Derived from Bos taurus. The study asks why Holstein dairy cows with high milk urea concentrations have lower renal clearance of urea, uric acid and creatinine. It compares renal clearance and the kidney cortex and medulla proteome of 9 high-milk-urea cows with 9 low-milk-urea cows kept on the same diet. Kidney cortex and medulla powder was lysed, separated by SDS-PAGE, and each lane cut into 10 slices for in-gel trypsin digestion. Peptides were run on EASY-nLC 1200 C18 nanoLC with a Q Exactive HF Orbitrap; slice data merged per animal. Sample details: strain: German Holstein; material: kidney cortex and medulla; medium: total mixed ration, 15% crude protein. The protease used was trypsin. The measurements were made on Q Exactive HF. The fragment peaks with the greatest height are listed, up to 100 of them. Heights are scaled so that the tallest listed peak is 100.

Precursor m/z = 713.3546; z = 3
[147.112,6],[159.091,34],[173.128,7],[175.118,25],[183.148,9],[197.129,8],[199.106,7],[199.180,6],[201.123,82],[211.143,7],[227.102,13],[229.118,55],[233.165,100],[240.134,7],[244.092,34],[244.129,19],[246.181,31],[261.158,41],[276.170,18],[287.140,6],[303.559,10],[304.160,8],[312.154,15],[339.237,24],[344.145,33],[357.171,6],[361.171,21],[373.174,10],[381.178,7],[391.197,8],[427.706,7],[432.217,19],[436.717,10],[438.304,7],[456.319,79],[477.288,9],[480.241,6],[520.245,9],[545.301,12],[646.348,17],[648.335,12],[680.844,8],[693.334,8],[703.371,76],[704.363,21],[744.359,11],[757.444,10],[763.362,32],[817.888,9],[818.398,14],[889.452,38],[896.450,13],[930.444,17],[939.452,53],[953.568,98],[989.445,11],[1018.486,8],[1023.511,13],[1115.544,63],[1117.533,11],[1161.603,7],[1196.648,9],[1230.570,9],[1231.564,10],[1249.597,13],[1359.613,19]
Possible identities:
  FLSGVFKEDPEWGTLQER, probability 99%
Chemical formula: C98H144N24O30
Calculated mass: 2137.0480 Da
Precursor error: -2.8 ppm
Share of listed intensity explained: 53%
Cleavages seen: 14 of 17
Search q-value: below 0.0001
From protein: Endoplasmic reticulum aminopeptidase 2 (ERAP2, A6QPT7)
Protein positions: 560-577
Protein's organism: Bos taurus
Measured neutral mass: 2137.042 Da
Order not fixed by the main ion series: F1-L2, S3-V5
Matched peaks: 159.09: W immonium, 173.13: int LS-CO, 175.12: y1, 199.11: int PE-CO, 201.12: int LS, 227.10: int PE, 233.17: a2, 244.13: int SGV, 261.16: b2, 276.17: int FK, 304.16: y2, 391.20: int SGVF, 432.22: y3, 436.72: y7-NH3++, 545.30: y4, 646.35: y5, 703.37: y6, 744.36: y12++, 817.89: y13++, 889.45: y7, 930.44: y16-H2O++, 939.45: y16++, 1018.49: y8, 1023.51: b9, 1115.54: y9, 1230.57: y10, 1231.56: y10 M+1, 1249.60: b11, 1359.61: y11